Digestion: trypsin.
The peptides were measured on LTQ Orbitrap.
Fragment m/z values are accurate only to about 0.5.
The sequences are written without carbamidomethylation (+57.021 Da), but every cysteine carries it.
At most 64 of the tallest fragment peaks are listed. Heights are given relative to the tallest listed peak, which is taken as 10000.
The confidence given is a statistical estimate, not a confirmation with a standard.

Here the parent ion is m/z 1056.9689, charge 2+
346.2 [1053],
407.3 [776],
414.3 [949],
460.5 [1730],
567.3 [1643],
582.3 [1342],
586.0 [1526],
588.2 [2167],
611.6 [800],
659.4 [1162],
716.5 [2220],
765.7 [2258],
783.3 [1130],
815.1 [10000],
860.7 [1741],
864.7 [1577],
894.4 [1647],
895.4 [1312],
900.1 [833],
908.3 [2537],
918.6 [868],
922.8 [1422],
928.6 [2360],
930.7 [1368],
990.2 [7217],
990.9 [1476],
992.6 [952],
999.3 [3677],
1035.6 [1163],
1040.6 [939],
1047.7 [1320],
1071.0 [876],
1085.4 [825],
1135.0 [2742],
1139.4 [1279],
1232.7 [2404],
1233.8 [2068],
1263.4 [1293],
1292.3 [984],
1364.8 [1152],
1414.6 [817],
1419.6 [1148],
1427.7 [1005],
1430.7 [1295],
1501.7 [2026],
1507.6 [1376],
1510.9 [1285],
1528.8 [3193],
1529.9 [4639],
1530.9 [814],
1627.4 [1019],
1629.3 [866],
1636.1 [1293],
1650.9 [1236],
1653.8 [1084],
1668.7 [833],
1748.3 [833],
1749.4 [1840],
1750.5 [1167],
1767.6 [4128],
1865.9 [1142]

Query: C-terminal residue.
K, lysine.

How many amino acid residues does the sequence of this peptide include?
It has 22 residues.

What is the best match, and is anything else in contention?
EAGEVVS[+79.9663]EEEGGGSGAGALVTK (98%)

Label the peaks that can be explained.
y4 = 460.5; b6-H2O = 567.3; y7 = 659.4; y8 = 716.5; b8-H3PO4 = 783.3; y10 = 860.7; y20-H3PO4++ = 908.3; y19++ = 928.6; b9-H2O or y21++ = 992.6; b10 = 1139.4; y14 = 1232.7; y14 iso1 = 1233.8; b16-H3PO4 = 1427.7; y16-H3PO4 = 1430.7; b16-H2O = 1507.6; y16 = 1528.8; y17-H3PO4 = 1529.9; y17-H3PO4 iso1 = 1530.9; b18 = 1653.8; b19-H3PO4 = 1668.7; b20 = 1865.9

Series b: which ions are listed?
b10, b18 and b20.

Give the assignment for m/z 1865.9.
The annotation at m/z 1865.9 is b20, which stands for the first 20 residues (EAGEVVSEEEGGGSGAGALV), charge 1+.

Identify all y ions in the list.
y4, y7, y8, y10, y14, y16 and y19.

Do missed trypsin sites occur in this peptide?
No missed cleavages.